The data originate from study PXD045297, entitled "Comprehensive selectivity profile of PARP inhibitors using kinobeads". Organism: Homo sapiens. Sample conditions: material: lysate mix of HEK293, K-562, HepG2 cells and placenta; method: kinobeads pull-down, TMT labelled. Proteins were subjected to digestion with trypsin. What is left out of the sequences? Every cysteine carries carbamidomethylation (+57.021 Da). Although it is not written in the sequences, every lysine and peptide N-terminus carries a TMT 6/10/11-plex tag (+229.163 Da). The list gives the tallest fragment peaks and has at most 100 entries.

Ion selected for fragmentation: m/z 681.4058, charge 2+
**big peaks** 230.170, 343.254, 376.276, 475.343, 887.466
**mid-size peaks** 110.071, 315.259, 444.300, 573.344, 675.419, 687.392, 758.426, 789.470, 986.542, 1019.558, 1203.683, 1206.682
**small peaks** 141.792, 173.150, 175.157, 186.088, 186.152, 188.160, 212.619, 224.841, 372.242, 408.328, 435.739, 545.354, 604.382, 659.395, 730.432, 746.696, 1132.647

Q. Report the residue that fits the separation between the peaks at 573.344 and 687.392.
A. The observed gap, 114.048, agrees with the residue mass of asparagine (N), 114.043.

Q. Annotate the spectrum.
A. 376.276 y1; 475.343 y2; 604.382 y3; 675.419 y4; 789.470 y5; 1019.558 y7; 343.254 b1; 444.300 b2; 573.344 b3; 687.392 b4; 758.426 b5; 887.466 b6; 986.542 b7; 315.259 a1; 545.354 a3; 659.395 a4; 730.432 a5; 186.088 NA internal; 230.170 intact tag

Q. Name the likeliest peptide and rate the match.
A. LTENAEVK [0.99]

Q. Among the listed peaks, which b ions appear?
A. b1, b2, b3, b4, b5, b6 and b7.

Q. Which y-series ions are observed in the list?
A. y1, y2, y3, y4, y5 and y7.